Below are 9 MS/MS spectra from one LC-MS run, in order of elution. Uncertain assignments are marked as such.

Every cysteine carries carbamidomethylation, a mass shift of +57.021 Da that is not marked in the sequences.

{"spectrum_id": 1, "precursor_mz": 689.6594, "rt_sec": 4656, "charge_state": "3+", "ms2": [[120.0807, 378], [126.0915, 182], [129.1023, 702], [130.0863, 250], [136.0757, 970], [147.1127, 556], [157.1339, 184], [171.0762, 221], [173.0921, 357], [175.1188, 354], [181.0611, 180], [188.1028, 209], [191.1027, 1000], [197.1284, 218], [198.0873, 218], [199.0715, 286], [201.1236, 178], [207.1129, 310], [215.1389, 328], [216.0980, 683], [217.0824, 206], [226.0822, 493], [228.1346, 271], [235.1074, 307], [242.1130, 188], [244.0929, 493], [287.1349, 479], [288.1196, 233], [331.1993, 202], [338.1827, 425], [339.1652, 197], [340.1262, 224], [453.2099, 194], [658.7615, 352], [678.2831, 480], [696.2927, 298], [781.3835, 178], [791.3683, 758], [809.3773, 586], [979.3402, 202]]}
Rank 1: ENLDSHLPPSQNTSELNTA, weak
Fragment ions: 191.1027 -> y2 +TA, 244.0929 -> b2 +EN, 696.2927 -> b6, 809.3773 -> b7 +L, 173.0921 -> y2-H2O, 287.1349 -> y3-H2O, 288.1196 -> y3-NH3, 226.0822 -> b2-H2O, 339.1652 -> b3-H2O, 678.2831 -> b6-H2O, 791.3683 -> b7-H2O, 216.0980 -> a2, 781.3835 -> a7, 199.0715 -> SE-H2O internal, 217.0824 -> SE internal, 228.1346 -> NL internal, 338.1827 -> SHL internal, 340.1262 -> DSH internal, 453.2099 -> LDSH internal

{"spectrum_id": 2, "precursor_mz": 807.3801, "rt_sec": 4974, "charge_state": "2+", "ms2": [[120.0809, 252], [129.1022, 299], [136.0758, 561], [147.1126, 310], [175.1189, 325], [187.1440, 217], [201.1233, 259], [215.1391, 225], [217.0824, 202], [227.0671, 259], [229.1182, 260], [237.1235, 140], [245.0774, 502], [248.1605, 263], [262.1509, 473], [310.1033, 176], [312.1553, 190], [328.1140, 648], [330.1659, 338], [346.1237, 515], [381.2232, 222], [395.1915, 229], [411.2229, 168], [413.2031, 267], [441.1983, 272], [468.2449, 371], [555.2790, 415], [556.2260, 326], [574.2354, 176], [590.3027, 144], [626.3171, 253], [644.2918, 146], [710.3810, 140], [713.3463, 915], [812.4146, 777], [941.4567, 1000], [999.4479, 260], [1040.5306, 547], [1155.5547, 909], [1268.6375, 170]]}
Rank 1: EDTLDVEVSASGYTK, very strong
Fragment ions: 147.1126 -> y1 +K, 248.1605 -> y2 +T, 411.2229 -> y3 +Y, 468.2449 -> y4 +G, 555.2790 -> y5 +S, 626.3171 -> y6 +A, 713.3463 -> y7 +S, 812.4146 -> y8 +V, 941.4567 -> y9 +E, 1040.5306 -> y10 +V, 1155.5547 -> y11 +D, 1268.6375 -> y12 +L, 245.0774 -> b2 +ED, 346.1237 -> b3 +T, 574.2354 -> b5 +LD, 129.1022 -> y1-H2O, 227.0671 -> b2-H2O, 328.1140 -> b3-H2O, 441.1983 -> b4-H2O, 556.2260 -> b5-H2O, 217.0824 -> a2, 187.1440 -> TL-CO internal, 201.1233 -> LD-CO internal, 215.1391 -> TL internal, 229.1182 -> LD internal, 312.1553 -> DTL-H2O internal, 330.1659 -> DTL internal, 136.0758 -> Y immonium

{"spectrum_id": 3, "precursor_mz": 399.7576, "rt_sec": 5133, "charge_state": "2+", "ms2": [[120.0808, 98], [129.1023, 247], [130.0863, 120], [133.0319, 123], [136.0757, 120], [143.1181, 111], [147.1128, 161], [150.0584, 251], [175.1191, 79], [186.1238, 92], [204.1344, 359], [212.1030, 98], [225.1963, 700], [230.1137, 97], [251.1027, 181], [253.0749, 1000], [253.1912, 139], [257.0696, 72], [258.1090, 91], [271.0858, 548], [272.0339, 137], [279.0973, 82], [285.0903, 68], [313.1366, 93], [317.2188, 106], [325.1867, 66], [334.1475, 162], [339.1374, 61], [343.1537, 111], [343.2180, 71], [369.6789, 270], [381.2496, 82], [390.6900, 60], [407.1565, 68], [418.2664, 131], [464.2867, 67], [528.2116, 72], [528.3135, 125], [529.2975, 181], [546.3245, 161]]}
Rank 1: AVPLTVAK, strong
Fragment ions: 147.1128 -> y1 +K, 317.2188 -> y3 +VA, 418.2664 -> y4 +T, 381.2496 -> b4, 129.1023 -> y1-H2O, 130.0863 -> y1-NH3, 464.2867 -> b5-H2O, 143.1181 -> a2

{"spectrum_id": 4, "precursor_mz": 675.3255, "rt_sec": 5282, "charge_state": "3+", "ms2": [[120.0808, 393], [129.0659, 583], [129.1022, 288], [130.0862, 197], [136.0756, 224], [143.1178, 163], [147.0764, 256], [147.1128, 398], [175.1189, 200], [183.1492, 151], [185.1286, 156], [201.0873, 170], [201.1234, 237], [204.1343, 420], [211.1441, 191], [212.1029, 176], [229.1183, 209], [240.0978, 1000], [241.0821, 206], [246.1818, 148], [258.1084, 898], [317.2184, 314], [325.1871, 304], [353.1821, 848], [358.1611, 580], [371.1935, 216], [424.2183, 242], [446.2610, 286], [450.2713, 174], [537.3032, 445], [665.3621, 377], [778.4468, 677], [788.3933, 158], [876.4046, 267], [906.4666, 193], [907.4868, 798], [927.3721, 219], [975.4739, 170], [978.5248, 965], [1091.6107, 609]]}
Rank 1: FAQEQIAPLVSTM(+15.99)DENSK, weak
Fragment ions: 147.1128 -> y1 +K, 927.3721 -> y8, 788.3933 -> b7, 129.1022 -> y1-H2O, 130.0862 -> y1-NH3, 120.0808 -> F immonium

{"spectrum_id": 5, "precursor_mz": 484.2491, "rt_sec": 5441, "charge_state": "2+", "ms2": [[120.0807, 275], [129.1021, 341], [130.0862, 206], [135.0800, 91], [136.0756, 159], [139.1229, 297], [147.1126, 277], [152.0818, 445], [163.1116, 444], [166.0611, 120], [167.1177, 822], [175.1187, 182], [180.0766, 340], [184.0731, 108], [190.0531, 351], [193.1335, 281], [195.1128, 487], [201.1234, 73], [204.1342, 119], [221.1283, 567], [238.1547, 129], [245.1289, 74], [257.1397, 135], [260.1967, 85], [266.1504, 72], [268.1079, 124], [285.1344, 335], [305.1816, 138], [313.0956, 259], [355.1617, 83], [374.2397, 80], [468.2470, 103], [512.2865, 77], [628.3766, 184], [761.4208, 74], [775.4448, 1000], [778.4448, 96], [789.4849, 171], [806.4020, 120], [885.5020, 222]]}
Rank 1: (+42.01)-M(+15.99)QYLNIK, strong
Fragment ions: 147.1126 -> y1 +K, 260.1967 -> y2 +I, 374.2397 -> y3 +N, 778.4448 -> y6 +QYL, 190.0531 -> b1 +(+42.01)-M(+15.99), 129.1021 -> y1-H2O, 130.0862 -> y1-NH3, 761.4208 -> y6-NH3, 136.0756 -> Y immonium

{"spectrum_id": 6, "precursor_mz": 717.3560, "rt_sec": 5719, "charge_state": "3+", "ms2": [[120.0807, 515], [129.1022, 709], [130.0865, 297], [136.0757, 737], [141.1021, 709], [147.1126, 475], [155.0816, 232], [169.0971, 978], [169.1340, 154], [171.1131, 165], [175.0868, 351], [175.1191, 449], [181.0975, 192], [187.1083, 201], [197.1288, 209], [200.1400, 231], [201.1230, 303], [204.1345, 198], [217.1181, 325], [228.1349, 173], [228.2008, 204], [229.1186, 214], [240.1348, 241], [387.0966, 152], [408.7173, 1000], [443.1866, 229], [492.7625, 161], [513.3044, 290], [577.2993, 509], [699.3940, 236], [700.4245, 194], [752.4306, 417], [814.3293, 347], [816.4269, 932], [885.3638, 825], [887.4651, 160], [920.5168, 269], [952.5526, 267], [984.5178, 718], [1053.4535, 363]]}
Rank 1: M(+15.99)PDEPVEAPALPAPAAPM(+15.99)VSK, strong
Fragment ions: 147.1126 -> y1 +K, 577.2993 -> y5, 816.4269 -> y8 +PAA, 408.7173 -> y8++, 887.4651 -> y9 +A, 984.5178 -> y10 +P, 492.7625 -> y10++, 814.3293 -> b7, 885.3638 -> b8 +A, 1053.4535 -> b10 +PA, 129.1022 -> y1-H2O, 130.0865 -> y1-NH3, 217.1181 -> y2-NH3, 513.3044 -> y5-CH4SO, 752.4306 -> y8-CH4SO, 920.5168 -> y10-CH4SO, 181.0975 -> b2-CH4SO, 240.1348 -> APA internal

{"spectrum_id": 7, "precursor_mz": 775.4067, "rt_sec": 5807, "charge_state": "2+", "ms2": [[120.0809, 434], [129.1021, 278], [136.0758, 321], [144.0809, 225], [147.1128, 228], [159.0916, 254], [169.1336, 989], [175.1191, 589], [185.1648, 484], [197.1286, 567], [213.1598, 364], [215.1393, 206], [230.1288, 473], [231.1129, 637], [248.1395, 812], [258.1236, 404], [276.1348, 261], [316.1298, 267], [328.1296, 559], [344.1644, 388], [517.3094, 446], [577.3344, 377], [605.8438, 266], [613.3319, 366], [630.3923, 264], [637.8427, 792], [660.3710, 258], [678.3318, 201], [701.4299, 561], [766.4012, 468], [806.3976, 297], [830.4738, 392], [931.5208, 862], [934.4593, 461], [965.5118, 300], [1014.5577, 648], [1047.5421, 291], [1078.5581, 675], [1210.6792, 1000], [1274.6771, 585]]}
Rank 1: QFPVM(+15.99)TEAITQIR, very strong
Fragment ions: 175.1191 -> y1 +R, 517.3094 -> y4 +TQI, 630.3923 -> y5 +I, 701.4299 -> y6 +A, 830.4738 -> y7 +E, 931.5208 -> y8 +T, 1078.5581 -> y9 +M(+15.99), 1274.6771 -> y11 +PV, 637.8427 -> y11++, 276.1348 -> b2 +QF, 1014.5577 -> y9-CH4SO, 1210.6792 -> y11-CH4SO, 605.8438 -> y11-CH4SO++, 258.1236 -> b2-H2O, 248.1395 -> a2, 766.4012 -> parent-H2O++, 169.1336 -> PV-CO internal, 197.1286 -> PV internal, 215.1393 -> IT internal, 344.1644 -> PVM(+15.99) internal, 120.0809 -> F immonium

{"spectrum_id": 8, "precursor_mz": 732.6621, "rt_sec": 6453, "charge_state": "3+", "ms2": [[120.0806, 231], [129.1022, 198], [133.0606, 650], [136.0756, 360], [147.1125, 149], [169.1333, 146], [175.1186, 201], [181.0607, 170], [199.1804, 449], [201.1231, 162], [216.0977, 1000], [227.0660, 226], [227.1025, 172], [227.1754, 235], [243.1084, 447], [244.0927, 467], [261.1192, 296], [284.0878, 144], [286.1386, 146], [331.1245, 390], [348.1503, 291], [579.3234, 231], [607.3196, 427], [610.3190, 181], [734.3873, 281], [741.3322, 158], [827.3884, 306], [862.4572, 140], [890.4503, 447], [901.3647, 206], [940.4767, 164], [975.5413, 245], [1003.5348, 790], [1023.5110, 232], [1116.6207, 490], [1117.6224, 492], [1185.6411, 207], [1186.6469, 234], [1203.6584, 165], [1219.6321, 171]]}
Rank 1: M(+15.99)PRPENCPEELYNIMMR, strong
Fragment ions: 175.1186 -> y1 +R, 827.3884 -> y6, 940.4767 -> y7 +L, 741.3322 -> b6, 901.3647 -> b7 +C, 136.0756 -> Y immonium

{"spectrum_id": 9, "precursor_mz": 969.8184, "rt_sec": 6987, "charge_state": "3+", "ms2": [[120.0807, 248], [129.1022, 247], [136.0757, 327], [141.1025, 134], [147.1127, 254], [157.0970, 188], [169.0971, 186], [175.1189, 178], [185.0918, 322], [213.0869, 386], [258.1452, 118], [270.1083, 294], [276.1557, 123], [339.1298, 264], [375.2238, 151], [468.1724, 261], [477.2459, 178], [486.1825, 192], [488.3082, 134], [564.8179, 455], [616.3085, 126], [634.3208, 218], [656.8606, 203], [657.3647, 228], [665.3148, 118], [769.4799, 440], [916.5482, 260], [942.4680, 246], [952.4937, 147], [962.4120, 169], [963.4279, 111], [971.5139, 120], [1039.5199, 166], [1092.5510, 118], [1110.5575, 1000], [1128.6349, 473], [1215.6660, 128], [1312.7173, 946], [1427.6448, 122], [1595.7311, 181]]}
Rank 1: APPPPSSPPPGGAPDGSEPSPDFPALLVEK, strong
Fragment ions: 147.1127 -> y1 +K, 276.1557 -> y2 +E, 375.2238 -> y3 +V, 488.3082 -> y4 +L, 769.4799 -> y7 +PAL, 916.5482 -> y8 +F, 1128.6349 -> y10 +PD, 564.8179 -> y10++, 1215.6660 -> y11 +S, 1312.7173 -> y12 +P, 656.8606 -> y12++, 169.0971 -> b2 +AP, 634.3208 -> b7, 1039.5199 -> b12, 1110.5575 -> b13 +A, 1595.7311 -> b18, 129.1022 -> y1-H2O, 258.1452 -> y2-H2O, 616.3085 -> b7-H2O, 1092.5510 -> b13-H2O, 141.1025 -> a2, 157.0970 -> PS-CO internal, 185.0918 -> PS internal, 213.0869 -> PD internal, 270.1083 -> PDG internal, 477.2459 -> PPPGGA internal, 486.1825 -> PDGSE internal, 120.0807 -> F immonium, 657.3647 -> y12++ 13C

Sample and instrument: Sample organism: Homo sapiens. Sample conditions: strain: MOLM-14; material: cells; genotype: NRAS G12C; extract: multiplexed kinase inhibitor bead enrichment. Proteins were digested with trypsin. Spectra were acquired by HCD fragmentation; the instrument was Q Exactive HF.